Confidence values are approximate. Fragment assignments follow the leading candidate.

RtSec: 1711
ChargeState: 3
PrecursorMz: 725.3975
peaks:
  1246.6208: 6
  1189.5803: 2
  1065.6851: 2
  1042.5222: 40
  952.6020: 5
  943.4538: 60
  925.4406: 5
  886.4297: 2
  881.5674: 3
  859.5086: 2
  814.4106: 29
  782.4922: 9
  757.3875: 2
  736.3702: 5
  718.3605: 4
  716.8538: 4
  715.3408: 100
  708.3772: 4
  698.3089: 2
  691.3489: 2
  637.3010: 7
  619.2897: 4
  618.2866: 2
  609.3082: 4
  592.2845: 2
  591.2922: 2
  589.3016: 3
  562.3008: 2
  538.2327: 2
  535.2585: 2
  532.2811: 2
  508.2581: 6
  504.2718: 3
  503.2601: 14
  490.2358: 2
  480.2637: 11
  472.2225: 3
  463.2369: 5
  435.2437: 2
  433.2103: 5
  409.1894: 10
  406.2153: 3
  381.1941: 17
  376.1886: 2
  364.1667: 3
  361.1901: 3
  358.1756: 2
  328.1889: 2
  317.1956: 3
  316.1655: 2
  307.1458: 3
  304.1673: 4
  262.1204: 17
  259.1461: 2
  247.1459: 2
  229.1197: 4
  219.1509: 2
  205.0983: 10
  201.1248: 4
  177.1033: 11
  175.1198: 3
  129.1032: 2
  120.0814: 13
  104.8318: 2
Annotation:
175.1198 → y1
757.3875 → y7
886.4297 → y8
859.5086 → b8
Match: LAPEHVLVLTSQEADADLPR - 60%
Looks chimeric with: GFGFVEVPDGEAAR (2+), giving b2 205.0983, b3 262.1204, y3 317.1956, b4 409.1894, y5 503.2601, b5 508.2581, y6 618.2866, b6 637.3010, y7 715.3408, b7 736.3702, y8 814.4106, y9 943.4538, y10 1042.5222, y11 1189.5803

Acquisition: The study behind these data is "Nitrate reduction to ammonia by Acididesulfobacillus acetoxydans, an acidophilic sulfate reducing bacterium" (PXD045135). Material from Acididesulfobacillus acetoxydans was analysed. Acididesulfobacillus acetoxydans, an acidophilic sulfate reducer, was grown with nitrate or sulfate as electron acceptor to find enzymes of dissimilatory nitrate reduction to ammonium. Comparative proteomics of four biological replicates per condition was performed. Recorded for this sample: strain: DSM 29876; material: cells; medium: anoxic basal medium with glycerol and yeast extract; time: mid-exponential phase; treatment: nitrate as electron acceptor (20 mM nitrate). The peptides result from digestion with trypsin. Acquisition details: instrument Orbitrap Exploris 480, fragmentation HCD.